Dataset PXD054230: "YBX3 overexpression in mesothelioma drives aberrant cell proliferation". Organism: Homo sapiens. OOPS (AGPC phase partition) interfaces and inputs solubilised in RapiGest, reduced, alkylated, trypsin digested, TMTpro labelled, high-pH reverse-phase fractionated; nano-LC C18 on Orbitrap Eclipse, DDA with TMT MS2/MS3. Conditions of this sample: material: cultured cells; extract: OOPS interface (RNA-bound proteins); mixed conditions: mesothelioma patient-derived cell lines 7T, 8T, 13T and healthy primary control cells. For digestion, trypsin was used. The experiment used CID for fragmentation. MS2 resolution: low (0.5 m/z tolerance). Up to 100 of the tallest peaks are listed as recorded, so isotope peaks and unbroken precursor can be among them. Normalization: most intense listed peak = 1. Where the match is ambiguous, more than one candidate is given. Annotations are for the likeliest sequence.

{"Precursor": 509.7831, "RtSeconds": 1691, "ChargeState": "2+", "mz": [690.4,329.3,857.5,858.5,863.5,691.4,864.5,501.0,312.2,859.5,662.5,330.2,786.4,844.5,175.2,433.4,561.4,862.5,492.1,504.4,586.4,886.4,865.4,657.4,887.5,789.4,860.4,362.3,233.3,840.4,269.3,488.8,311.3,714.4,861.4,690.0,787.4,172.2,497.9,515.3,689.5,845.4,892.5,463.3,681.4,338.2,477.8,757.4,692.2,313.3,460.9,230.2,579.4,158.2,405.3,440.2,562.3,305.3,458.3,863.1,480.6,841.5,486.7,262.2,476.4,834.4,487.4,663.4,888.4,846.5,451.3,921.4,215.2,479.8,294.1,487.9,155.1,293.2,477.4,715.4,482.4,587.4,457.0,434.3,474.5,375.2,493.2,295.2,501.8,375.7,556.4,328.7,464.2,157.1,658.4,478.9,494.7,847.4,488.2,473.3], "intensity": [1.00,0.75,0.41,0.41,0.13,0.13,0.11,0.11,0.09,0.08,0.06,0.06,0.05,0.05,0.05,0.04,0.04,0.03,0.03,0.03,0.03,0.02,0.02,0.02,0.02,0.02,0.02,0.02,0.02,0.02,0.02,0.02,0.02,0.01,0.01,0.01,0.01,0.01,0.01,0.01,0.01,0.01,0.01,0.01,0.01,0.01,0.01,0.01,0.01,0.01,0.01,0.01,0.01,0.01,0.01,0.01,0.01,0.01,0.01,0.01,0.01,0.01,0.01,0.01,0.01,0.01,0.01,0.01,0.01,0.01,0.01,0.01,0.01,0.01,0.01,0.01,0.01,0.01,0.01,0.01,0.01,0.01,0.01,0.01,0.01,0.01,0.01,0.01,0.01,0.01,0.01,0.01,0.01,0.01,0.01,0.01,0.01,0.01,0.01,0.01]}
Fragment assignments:
b5	690.4
y3	329.3
b5 iso1	691.4
prec-18^2+	501.0
y3-17	312.2
a5	662.5
b7	844.5
y1	175.2
b2	433.4
b4	561.4
b3	504.4
y6	586.4
y7	657.4
b7 iso1	845.4
b4 iso1	562.3
y6 iso1	587.4
b2 iso1	434.3
y7 iso1	658.4
Possible identities:
* (+304.21)-GAAGEPGR - secure, 99%
Calculated mass: 1017.5528 Da | Precursor mass error: -1.1 ppm | Explained intensity: 56% | Bonds covered: 6 of 7 | Protein match: Collagen alpha-1(III) chain (COL3A1, P02461) | Organism: Homo sapiens | Neutral mass: 1017.552 Da